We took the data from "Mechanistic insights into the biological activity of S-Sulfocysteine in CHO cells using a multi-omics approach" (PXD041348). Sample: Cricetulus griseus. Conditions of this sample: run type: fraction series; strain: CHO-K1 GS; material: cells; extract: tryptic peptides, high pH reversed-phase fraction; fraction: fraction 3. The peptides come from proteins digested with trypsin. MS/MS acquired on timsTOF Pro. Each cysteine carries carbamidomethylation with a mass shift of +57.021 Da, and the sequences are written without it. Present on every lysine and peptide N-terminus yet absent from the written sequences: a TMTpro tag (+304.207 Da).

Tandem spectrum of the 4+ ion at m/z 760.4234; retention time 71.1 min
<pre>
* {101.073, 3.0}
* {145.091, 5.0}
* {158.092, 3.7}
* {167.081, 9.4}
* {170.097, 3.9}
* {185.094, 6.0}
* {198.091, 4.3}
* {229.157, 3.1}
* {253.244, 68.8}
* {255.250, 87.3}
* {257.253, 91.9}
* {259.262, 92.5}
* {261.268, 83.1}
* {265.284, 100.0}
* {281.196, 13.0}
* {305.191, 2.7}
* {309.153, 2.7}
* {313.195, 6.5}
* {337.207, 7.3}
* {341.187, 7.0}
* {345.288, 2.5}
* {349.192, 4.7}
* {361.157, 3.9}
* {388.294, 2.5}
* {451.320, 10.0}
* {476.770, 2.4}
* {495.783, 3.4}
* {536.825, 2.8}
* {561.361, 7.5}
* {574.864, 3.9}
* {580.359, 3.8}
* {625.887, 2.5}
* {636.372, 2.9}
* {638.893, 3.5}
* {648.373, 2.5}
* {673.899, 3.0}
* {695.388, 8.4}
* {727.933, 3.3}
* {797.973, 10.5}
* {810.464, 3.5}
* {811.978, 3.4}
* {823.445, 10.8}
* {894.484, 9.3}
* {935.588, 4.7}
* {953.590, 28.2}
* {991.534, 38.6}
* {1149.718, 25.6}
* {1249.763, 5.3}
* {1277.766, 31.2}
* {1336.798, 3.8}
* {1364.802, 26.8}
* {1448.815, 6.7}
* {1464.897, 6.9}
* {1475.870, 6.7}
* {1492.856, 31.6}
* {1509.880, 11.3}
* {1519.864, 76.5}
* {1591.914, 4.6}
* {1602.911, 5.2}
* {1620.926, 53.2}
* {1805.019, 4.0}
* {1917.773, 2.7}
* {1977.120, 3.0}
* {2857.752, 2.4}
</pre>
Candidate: DKTPVQSQQPSATAPAGADEK
Posterior probability: 0.99
Other candidates: none found
Mods: only the fixed ones | Elemental formula: C112[13C]21H219N29[15N]6O44 | Bonds covered: 13 of 20 | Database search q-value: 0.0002 | Measured neutral mass: 3037.664 Da | Order taken from the database: D1-T3, P4-V5, P10-S11, A12-A14, G17-A18
Fragment matches:
  451.320 y1
  580.359 y2
  673.899 b7-H2O^2
  695.388 y3
  823.445 y5
  894.484 y6
  935.588 b3-H2O
  953.590 b3
  991.534 y7
  1149.718 b5
  1277.766 b6
  1336.798 a7
  1364.802 b7
  1492.856 b8
  1602.911 b9-H2O
  1620.926 b9
  1805.019 b11